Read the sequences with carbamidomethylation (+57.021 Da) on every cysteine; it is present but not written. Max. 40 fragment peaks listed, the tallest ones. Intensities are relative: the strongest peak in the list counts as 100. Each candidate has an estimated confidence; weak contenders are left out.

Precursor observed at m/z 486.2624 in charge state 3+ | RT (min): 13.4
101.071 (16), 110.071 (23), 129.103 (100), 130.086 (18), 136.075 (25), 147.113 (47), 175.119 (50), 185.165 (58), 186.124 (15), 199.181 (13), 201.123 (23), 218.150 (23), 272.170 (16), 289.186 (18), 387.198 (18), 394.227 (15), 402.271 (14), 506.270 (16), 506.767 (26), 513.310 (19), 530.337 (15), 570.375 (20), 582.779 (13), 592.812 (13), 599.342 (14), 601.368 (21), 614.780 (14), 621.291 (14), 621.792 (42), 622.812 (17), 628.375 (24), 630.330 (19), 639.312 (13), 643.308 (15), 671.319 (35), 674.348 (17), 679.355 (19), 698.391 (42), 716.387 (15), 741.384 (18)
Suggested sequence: VLREENDAQLAAK
Confidence: 99%
Chemical formula: C61H105N19O22 | Precursor error: -1.9 ppm | Matched intensity: 51% | Backbone bonds with an ion: 9 of 12 | From protein: Long-chain-fatty-acid--CoA ligase (VC_1985, Q9KQL3) | Residues: 549-561 | Species: Vibrio cholerae | Stretches of unproven order: R3-N6
Annotated peaks:
mz,ion
147.113,y1
218.150,y2
289.186,y3
402.271,y4
530.337,y5
601.368,y6
716.387,y7
622.812,y11++
679.355,y12++
741.384,b6
129.103,y1-H2O
130.086,y1-NH3
201.123,y2-NH3
513.310,y5-NH3
698.391,y7-H2O
185.165,a2
101.071,imm. Q

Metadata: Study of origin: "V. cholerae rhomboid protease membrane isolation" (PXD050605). organism=Vibrio cholerae O1 biovar El Tor str. N16961. Sample details: strain: N16961; material: membrane fraction; fraction: gel band 10. Peptides were produced with trypsin as the protease. The instrument in this experiment was Orbitrap Fusion Lumos.